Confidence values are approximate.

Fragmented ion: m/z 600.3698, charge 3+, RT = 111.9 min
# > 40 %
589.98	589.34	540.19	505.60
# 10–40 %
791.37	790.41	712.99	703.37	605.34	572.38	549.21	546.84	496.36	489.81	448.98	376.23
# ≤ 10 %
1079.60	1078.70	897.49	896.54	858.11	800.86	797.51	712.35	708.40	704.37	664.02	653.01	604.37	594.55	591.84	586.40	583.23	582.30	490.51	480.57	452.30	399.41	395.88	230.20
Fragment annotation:
| m/z | ion |
|---|---|
| 376.23 | y1 +K(tmt) |
| 604.37 | y2 +C(nem) |
| 703.37 | y3 +V |
| 790.41 | y4 +S |
| 395.88 | y4²⁺ |
| 452.30 | y5²⁺ +L |
| 797.51 | b5 |
| 399.41 | b5²⁺ |
| 896.54 | b6 +V |
| 448.98 | b6²⁺ |
| 505.60 | b7²⁺ +L |
| 549.21 | b8²⁺ +S |
| 712.35 | b10²⁺ +VC(nem) |
| 586.40 | y2-H2O |
| 496.36 | b7-H2O²⁺ |
| 1078.70 | b8-H2O |
| 1079.60 | b8-NH3 |
| 589.34 | b9-H2O²⁺ |
| 594.55 | parent-H2O³⁺ |
| 791.37 | y4 13C |
| 897.49 | b6 13C |
Candidate: (tmt)-LININVLSVC(nem)K(tmt) (strong)
Modifications: a TMT 6/10/11-plex tag on the N-terminus, N-ethylmaleimide on C10 and a TMT 6/10/11-plex tag on K11
Theoretical neutral mass: 1798.0792 Da
Share of listed intensity explained: 50%
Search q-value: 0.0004
Protein match: Very-long-chain 3-oxoacyl-CoA reductase (Hsd17b12, O70503)
Protein's organism: Mus musculus
Order not shown by the fragments: L1-N5

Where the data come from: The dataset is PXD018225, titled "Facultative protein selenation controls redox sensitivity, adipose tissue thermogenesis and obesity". Taxonomy: Mus musculus. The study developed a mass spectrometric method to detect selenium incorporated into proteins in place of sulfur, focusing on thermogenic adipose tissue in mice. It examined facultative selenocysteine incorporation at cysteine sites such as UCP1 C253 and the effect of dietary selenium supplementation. Cleavage enzyme: trypsin. Which instrument and fragmentation? LTQ Orbitrap Velos and CID. MS2 resolution: low (0.5 m/z tolerance).